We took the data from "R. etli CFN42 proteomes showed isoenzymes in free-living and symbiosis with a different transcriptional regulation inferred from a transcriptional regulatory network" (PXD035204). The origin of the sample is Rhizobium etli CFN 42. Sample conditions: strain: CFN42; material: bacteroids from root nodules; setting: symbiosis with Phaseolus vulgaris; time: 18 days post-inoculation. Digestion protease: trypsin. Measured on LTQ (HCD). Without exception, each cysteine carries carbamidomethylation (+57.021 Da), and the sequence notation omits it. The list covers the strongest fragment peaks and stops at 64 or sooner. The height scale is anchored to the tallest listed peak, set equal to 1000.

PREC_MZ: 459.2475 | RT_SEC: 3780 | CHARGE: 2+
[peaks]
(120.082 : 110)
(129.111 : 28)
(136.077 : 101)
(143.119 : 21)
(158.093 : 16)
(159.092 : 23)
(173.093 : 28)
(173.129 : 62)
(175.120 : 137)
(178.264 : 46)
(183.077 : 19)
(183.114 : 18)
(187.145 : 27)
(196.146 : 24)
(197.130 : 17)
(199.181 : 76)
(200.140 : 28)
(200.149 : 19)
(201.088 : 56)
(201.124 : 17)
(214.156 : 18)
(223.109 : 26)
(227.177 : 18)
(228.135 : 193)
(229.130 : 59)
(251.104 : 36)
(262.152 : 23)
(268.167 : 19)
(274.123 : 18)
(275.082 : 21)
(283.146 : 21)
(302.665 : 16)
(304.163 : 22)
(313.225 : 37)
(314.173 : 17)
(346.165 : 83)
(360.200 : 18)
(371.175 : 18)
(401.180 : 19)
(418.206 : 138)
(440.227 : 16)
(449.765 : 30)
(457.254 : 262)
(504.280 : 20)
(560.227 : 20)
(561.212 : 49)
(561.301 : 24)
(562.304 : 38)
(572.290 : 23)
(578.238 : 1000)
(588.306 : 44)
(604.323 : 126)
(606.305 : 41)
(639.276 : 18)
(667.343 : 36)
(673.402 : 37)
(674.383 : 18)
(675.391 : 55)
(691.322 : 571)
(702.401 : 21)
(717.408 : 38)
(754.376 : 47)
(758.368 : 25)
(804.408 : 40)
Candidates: {"EAIFPANR": "98%"}
Chemical formula: C41H64N12O12; Theoretical neutral mass: 916.4767 Da; Precursor mass error: +4.1 ppm; Bond coverage: 5 of 7; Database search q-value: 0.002; Taxon: Rhizobium etli; Precursor neutral mass: 916.480 Da; Residues whose order the peaks leave open: E1-A2, A6-N7
Peak identities:
F immonium: 120.082
y1-NH3: 158.093
a2: 173.093
y1: 175.120
b2-H2O: 183.077
b2: 201.088
y4²⁺: 229.130
y5²⁺: 302.665
b3: 314.173
y3: 360.200
y4-NH3: 440.227
y4: 457.254
y5: 604.323
y6: 717.408